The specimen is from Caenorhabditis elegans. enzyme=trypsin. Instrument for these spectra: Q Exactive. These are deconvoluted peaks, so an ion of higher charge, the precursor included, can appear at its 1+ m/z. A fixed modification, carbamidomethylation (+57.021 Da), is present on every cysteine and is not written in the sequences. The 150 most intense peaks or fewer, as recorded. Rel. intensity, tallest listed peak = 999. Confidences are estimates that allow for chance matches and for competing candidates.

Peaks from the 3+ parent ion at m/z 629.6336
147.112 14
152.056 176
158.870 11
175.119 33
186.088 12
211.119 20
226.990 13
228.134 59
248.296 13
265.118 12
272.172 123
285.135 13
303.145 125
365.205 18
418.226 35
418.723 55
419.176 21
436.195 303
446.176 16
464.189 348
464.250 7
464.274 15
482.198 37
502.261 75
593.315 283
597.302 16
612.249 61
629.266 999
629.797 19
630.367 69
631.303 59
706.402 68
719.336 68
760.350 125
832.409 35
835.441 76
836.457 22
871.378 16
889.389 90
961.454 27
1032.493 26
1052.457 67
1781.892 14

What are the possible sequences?
  RAHVEIEYEEETEPR - 99%

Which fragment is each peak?
175.119 [y1]; 211.119 [b2-NH3]; 272.172 [y2]; 365.205 [b3]; 418.226 [b7(2+)]; 436.195 [y7-H2O(2+)]; 464.274 [b4]; 502.261 [y4]; 593.315 [b5]; 631.303 [y5]; 706.402 [b6]; 760.350 [y6]; 835.441 [b7]; 871.378 [y7-H2O]; 889.389 [y7]; 1052.457 [y8]

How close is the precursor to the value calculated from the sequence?
Calculation gives m/z 629.6341, hence an error of -0.9 ppm.

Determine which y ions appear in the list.
y1, y2, y4, y5, y6, y7 and y8.